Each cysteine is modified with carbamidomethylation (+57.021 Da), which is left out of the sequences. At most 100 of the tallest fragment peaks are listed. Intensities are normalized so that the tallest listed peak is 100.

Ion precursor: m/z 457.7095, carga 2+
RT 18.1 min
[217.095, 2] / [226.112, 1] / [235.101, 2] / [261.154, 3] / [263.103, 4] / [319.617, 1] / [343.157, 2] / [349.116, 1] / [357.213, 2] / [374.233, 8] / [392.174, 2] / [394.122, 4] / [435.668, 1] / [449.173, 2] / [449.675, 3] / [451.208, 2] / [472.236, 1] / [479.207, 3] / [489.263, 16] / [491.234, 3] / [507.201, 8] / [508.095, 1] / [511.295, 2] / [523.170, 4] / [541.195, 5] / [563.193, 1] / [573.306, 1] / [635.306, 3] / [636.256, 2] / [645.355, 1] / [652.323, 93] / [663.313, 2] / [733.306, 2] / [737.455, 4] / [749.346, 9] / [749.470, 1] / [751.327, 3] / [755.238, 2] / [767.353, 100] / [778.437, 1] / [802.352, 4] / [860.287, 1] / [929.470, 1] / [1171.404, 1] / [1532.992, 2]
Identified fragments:
261.154	y2
374.233	y3
489.263	y4
652.323	y5
767.353	y6
263.103	b2
541.195	b4
357.213	y3-NH3
472.236	y4-NH3
635.306	y5-NH3
749.346	y6-H2O
523.170	b4-H2O
636.256	b5-H2O
343.157	internal DIN
394.122	internal DYD
ID: FDYDINK
Posterior probability: 99%
Alternative assignments: none
Mods: none
Chemical formula: C42H59N9O14
Precursor mass error: -15.0 ppm
Explained intensity: 80%
Cleavages seen: 5 of 6
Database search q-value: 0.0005
Source protein: Uncharacterized protein (PDIGIT_LOCUS6694, A0A9W4UCF4)
Residues: 1396-1402
Species: Periconia digitata

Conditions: The origin of the sample is Periconia digitata. Experimental condition: strain: Y3 (CNCM I-4278); material: mycelium. Cleaved with trypsin. Instrument = timsTOF Pro.